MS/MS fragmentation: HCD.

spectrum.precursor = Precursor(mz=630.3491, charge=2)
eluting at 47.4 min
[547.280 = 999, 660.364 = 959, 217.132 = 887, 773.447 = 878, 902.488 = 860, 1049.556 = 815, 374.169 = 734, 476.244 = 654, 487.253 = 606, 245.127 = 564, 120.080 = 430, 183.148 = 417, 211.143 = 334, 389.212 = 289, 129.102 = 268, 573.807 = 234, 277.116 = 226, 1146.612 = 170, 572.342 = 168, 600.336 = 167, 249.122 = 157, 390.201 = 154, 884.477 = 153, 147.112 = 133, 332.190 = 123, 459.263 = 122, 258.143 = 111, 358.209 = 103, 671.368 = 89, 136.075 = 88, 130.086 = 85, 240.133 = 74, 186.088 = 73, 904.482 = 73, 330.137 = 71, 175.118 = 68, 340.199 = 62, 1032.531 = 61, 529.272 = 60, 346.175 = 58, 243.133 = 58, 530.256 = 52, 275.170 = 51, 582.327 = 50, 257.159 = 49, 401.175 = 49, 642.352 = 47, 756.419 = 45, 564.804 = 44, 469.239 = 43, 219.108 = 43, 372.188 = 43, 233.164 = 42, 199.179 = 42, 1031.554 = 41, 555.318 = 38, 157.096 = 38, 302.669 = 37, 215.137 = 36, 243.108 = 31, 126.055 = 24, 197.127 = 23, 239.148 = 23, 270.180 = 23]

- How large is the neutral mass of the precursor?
  The value is 1258.684 Da, the product of (m/z − 1.00728) and 2.

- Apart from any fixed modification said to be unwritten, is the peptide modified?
  No reportable modification.

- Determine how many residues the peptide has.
  12 residues.

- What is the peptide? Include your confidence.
  LPFELLASGGQK [99%]

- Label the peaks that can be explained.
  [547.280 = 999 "y6", 660.364 = 959 "y7", 217.132 = 887 "PF-CO internal", 773.447 = 878 "y8", 902.488 = 860 "y9", 1049.556 = 815 "y10", 374.169 = 734 "PFE internal", 476.244 = 654 "y5", 487.253 = 606 "b4", 245.127 = 564 "PF internal", 120.080 = 430 "immonium F", 183.148 = 417 "a2", 211.143 = 334 "b2", 389.212 = 289 "y4", 129.102 = 268 "y1-H2O", 573.807 = 234 "y11^2", 277.116 = 226 "FE internal", 1146.612 = 170 "y11", 572.342 = 168 "a5", 600.336 = 167 "b5", 249.122 = 157 "FE-CO internal", 390.201 = 154 "FEL internal", 884.477 = 153 "y9-H2O", 147.112 = 133 "y1", 332.190 = 123 "y3", 459.263 = 122 "none", 258.143 = 111 "y2-NH3", 358.209 = 103 "b3", 671.368 = 89 "PFELLA internal", 136.075 = 88 "none", 130.086 = 85 "y1-NH3", 240.133 = 74 "none", 186.088 = 73 "GQ internal", 904.482 = 73 "none", 330.137 = 71 "SGGQ internal", 175.118 = 68 "none", 340.199 = 62 "b3-H2O", 1032.531 = 61 "y10-NH3", 529.272 = 60 "y6-H2O", 346.175 = 58 "none", 243.133 = 58 "EL internal", 530.256 = 52 "y6-NH3", 275.170 = 51 "y2", 582.327 = 50 "b5-H2O", 257.159 = 49 "y2-H2O", 401.175 = 49 "none", 642.352 = 47 "y7-H2O", 756.419 = 45 "y8-NH3", 564.804 = 44 "y11-H2O^2", 469.239 = 43 "b4-H2O", 219.108 = 43 "none", 372.188 = 43 "y4-NH3", 233.164 = 42 "none", 199.179 = 42 "none", 1031.554 = 41 "y10-H2O", 555.318 = 38 "none", 157.096 = 38 "none", 302.669 = 37 "none", 215.137 = 36 "EL-CO internal", 243.108 = 31 "GGQ internal", 126.055 = 24 "none", 197.127 = 23 "none", 239.148 = 23 "none", 270.180 = 23 "none"]